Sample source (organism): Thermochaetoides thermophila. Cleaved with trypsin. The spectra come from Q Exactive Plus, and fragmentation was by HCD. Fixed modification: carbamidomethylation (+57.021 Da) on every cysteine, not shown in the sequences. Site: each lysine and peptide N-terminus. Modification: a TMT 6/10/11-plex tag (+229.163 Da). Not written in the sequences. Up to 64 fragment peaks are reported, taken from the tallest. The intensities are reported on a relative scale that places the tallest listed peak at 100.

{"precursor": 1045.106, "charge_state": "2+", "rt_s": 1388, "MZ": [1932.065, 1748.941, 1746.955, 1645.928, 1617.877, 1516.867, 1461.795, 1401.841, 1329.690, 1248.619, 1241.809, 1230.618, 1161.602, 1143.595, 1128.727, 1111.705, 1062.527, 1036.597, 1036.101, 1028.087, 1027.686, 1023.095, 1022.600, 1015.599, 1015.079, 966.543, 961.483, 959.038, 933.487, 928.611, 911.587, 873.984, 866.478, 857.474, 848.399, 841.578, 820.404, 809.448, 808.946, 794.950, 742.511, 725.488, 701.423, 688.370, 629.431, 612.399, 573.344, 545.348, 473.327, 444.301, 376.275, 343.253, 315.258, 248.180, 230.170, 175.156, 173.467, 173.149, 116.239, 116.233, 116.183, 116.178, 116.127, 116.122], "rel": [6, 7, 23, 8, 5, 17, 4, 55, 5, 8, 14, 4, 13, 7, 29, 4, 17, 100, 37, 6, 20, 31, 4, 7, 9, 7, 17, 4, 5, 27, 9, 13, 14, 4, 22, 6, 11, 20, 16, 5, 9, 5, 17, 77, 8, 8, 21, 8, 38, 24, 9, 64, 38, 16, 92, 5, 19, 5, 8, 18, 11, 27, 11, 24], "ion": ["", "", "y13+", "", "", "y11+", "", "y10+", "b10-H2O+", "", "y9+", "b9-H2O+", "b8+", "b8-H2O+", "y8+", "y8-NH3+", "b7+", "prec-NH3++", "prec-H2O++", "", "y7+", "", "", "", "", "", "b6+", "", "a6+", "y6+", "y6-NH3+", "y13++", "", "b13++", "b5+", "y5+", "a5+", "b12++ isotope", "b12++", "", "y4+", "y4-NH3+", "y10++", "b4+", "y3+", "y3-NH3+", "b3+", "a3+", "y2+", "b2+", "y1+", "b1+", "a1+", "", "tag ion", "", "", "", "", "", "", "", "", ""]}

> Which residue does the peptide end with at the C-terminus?
It is lysine (K).

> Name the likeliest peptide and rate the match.
ITEDCLTVSVIRPK - 99%

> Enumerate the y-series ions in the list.
y1, y2, y3, y4, y5, y6, y7, y8, y9, y10, y11 and y13.